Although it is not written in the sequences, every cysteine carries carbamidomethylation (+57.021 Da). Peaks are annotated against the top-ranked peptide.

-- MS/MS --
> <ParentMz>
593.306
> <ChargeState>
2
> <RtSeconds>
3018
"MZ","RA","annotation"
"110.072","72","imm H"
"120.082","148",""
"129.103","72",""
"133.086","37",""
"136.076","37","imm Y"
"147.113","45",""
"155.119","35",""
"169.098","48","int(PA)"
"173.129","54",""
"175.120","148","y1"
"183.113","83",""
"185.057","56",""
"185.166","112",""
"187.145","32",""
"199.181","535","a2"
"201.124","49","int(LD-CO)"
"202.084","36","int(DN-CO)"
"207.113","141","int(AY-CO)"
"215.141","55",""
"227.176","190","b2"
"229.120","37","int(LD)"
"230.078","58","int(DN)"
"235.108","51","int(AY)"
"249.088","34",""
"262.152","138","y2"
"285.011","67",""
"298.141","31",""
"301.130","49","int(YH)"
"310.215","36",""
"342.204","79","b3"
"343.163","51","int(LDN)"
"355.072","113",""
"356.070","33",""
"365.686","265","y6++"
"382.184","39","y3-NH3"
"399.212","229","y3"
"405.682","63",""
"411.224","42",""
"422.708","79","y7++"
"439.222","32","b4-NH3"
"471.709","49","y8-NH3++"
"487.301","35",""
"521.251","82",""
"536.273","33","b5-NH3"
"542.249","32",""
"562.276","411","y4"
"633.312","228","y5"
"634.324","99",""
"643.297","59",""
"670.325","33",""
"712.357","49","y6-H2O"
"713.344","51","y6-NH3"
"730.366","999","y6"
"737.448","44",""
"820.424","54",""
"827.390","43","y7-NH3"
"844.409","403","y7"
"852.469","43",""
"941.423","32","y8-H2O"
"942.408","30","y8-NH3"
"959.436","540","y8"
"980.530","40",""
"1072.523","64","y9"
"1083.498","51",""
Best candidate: LLDNPAYHSR
Confidence in the match: 0.99
Modified residues: none; Theoretical neutral mass: 1184.5938 Da; Intensity explained: 75%; Stretches of unproven order: none

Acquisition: The sample was prepared from Homo sapiens. Which fragmentation method? HCD.